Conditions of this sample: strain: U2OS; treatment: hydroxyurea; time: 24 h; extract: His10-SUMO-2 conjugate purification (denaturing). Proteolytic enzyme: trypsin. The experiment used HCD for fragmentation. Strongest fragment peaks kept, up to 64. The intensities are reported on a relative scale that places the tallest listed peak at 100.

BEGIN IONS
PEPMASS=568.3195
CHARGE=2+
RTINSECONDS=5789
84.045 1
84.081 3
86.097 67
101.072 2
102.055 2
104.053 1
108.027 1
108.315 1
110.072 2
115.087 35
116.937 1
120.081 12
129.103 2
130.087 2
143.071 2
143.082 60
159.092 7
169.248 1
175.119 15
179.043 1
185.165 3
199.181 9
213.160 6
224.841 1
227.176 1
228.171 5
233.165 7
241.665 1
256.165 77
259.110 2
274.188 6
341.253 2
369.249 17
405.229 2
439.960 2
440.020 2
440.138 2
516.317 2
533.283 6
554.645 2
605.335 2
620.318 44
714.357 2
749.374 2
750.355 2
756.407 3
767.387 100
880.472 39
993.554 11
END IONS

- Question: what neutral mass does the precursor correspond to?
  Neutral mass: 1134.624 Da; formula: (m/z − 1.00728) × 2.

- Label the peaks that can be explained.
  175.119 y1, 274.188 y2, 405.229 y3, 533.283 y4, 620.318 y5, 767.387 y6, 880.472 y7, 993.554 y8, 143.082 b1, 256.165 b2, 369.249 b3, 516.317 b4, 749.374 y6-H2O, 750.355 y6-NH3, 115.087 a1, 228.171 a2, 341.253 a3, 199.181 int LI-CO, 227.176 int LI, 84.045 imm(Q-NH3), 86.097 imm(L/I), 101.072 imm(Q), 104.053 imm(M), 120.081 imm(F)

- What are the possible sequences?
  [Carbamyl]-VLIFSQMVR, probability 0.99